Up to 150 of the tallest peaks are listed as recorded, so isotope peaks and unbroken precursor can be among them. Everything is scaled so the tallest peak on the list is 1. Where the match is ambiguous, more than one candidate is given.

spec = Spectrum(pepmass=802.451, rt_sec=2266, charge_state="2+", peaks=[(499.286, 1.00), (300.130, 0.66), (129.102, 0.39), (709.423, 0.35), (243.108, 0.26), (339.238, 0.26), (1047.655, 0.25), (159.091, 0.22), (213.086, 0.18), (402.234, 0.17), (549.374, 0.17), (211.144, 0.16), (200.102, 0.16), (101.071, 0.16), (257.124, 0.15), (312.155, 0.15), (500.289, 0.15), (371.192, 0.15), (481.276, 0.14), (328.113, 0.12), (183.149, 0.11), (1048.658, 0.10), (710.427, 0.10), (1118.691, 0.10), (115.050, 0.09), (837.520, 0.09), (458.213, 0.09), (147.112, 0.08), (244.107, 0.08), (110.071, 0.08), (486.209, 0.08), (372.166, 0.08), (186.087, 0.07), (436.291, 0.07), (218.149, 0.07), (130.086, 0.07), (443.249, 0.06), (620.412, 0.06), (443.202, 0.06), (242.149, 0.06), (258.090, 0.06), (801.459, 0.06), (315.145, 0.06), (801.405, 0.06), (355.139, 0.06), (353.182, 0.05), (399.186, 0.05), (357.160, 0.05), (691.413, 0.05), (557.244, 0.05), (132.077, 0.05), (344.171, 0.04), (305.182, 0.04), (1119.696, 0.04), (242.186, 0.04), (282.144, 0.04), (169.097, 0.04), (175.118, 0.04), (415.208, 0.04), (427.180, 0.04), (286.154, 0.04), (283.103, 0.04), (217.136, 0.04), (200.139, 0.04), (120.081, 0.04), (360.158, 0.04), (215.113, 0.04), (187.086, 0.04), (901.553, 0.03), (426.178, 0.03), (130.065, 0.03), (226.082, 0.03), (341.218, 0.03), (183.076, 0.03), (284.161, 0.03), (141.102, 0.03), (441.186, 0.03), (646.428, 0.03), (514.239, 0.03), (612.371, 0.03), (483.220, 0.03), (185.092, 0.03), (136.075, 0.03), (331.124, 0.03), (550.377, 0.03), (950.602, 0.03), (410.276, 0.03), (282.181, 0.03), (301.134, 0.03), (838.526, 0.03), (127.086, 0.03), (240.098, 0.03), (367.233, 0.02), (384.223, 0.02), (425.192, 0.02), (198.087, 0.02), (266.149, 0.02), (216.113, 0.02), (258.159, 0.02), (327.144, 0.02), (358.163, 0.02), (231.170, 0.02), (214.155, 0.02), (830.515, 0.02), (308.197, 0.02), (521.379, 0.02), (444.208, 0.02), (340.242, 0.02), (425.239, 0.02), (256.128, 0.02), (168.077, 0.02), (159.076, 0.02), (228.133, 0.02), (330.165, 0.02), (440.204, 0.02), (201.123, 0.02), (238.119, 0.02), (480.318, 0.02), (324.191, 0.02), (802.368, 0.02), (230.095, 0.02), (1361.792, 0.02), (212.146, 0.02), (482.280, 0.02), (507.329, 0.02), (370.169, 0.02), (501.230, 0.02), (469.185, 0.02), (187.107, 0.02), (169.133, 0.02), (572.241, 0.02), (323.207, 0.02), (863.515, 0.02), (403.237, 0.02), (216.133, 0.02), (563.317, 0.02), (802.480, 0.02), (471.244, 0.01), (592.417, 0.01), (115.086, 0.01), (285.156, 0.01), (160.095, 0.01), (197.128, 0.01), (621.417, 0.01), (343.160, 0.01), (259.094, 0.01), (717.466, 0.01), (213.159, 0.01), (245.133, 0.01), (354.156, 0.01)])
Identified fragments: 101.071 = immonium Q, 115.050 = b1, 129.102 = y1-H2O, 130.086 = y1-NH3, 141.102 = internal AP-CO, 147.112 = y1, 159.076 = internal SA, 159.091 = immonium W, 160.095 = immonium W M+1, 169.097 = internal AP, 183.149 = internal PL-CO, 185.092 = internal PS, 186.087 = internal QG, 200.139 = y2-H2O, 201.123 = y2-NH3, 211.144 = internal PL, 212.146 = internal PL M+1, 215.113 = a2, 216.113 = internal GW-CO, 218.149 = y2, 226.082 = b2-NH3, 238.119 = internal PSA-H2O, 242.186 = internal LK, 243.108 = b2, 244.107 = internal GW, 256.128 = internal PSA, 282.144 = internal PPS, 282.181 = internal APL, 283.103 = b3-NH3, 300.130 = b3, 301.134 = b3 M+1, 305.182 = y3, 308.197 = internal PLP, 315.145 = internal GWA, 339.238 = internal PLK, 340.242 = internal PLK M+1, 353.182 = internal PPSA, 372.166 = internal QGW, 384.223 = y4-H2O, 402.234 = y4, 403.237 = y4 M+1, 410.276 = internal APLK, 436.291 = internal PLKP, 443.202 = internal QGWA, 444.208 = internal QGWA M+1, 458.213 = a4, 469.185 = b4-NH3, 481.276 = y5-H2O, 482.280 = y5-H2O M+1, 486.209 = b4, 499.286 = y5, 500.289 = y5 M+1, 549.374 = internal PLKPL, 550.377 = internal PLKPL M+1, 557.244 = b5, 563.317 = internal PLPPSA, 612.371 = y6, 646.428 = internal PLKPLP, 691.413 = y7-H2O, 709.423 = y7, 710.427 = y7 M+1, 837.520 = y8, 838.526 = y8 M+1, 950.602 = y9, 1047.655 = y10, 1048.658 = y10 M+1, 1118.691 = y11, 1119.696 = y11 M+1, 1361.792 = y13
Suggested sequence: [Carbamyl]-AQGWAPLKPLPPSAK 99%
Mods: carbamylation on the N-terminus
Residues whose order the peaks leave open: none

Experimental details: Taxonomy: Homo sapiens. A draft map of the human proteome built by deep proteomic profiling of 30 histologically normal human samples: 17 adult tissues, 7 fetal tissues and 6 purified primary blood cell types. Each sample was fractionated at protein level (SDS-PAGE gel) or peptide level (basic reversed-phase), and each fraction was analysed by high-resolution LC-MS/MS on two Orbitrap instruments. The sample: clinical group: histologically normal; time: adult; material: monocytes; extract: basic reversed-phase peptide fractionation; method: basic reversed-phase fractionation, LTQ Orbitrap Velos; fraction: 17. Peptides were generated by digestion with trypsin. Fragmentation method: HCD.